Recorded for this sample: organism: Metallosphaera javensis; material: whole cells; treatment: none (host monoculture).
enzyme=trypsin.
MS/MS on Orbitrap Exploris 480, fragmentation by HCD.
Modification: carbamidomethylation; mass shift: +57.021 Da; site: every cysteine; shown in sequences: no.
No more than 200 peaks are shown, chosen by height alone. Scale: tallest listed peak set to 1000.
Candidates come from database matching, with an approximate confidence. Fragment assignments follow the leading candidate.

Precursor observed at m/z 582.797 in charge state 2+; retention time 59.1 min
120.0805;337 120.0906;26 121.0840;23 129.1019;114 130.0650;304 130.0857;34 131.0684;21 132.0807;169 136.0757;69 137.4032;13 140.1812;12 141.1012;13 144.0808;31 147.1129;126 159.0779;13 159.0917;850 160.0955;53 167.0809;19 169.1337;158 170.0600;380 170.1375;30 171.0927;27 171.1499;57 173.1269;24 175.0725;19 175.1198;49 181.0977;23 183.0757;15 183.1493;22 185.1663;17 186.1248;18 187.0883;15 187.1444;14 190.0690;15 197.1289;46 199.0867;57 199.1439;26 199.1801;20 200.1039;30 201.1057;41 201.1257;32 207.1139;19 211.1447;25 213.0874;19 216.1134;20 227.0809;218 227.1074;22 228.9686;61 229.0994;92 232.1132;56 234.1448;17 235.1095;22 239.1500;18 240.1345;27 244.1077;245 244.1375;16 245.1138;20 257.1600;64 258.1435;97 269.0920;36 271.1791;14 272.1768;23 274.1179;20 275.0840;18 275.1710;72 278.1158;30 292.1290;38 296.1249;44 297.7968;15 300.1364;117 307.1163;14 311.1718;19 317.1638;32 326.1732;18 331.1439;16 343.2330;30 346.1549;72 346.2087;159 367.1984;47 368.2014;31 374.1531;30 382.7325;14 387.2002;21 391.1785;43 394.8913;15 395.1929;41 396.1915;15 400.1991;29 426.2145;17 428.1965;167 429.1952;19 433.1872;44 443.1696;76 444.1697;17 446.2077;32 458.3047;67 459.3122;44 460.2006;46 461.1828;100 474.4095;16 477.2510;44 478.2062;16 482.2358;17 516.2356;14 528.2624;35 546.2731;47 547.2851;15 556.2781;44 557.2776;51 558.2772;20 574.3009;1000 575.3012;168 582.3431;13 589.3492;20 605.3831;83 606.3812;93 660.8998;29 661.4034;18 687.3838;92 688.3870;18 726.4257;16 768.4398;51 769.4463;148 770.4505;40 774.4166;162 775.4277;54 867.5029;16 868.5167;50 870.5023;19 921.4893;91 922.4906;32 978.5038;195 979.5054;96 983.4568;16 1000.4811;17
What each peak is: [(120.0805, "Imm-F"), (121.0840, "Imm-F 13C"), (129.1019, "y(1)-H2O"), (130.0857, "y(1)-NH3"), (147.1129, "y(1)"), (159.0917, "Imm-W"), (160.0955, "Imm-W 13C"), (183.1493, "int(IP-CO)"), (200.1039, "int(AQ)"), (201.1057, "int(PM-CO)"), (207.1139, "int(FS-CO)"), (211.1447, "int(IP)"), (216.1134, "a(2)"), (229.0994, "int(PM)"), (235.1095, "int(FS)"), (244.1077, "b(2)"), (245.1138, "b(2) 13C"), (257.1600, "y(2)-H2O"), (258.1435, "y(2)-NH3"), (274.1179, "int(GFS-H2O)"), (275.1710, "y(2)"), (292.1290, "int(GFS)"), (300.1364, "int(PMA)"), (331.1439, "int(MAQ)"), (346.2087, "y(3)"), (391.1785, "b(3)"), (428.1965, "int(PMAQ)"), (460.2006, "b(4)-H2O"), (477.2510, "y(4)"), (478.2062, "b(4)"), (557.2776, "y(5)-NH3"), (558.2772, "y(5)-NH3 13C"), (574.3009, "y(5)"), (575.3012, "y(5) 13C"), (687.3838, "y(6)"), (688.3870, "y(6) 13C"), (774.4166, "y(7)"), (921.4893, "y(8)"), (922.4906, "y(8) 13C"), (978.5038, "y(9)"), (979.5054, "y(9) 13C"), (1000.4811, "b(9)-H2O")]
Rank 1: WGFSIPMAQK 0.50 / WGFSLPMAQK 0.50
The sequence fits with Ile and with Leu.
Neutral mass: 1163.579 Da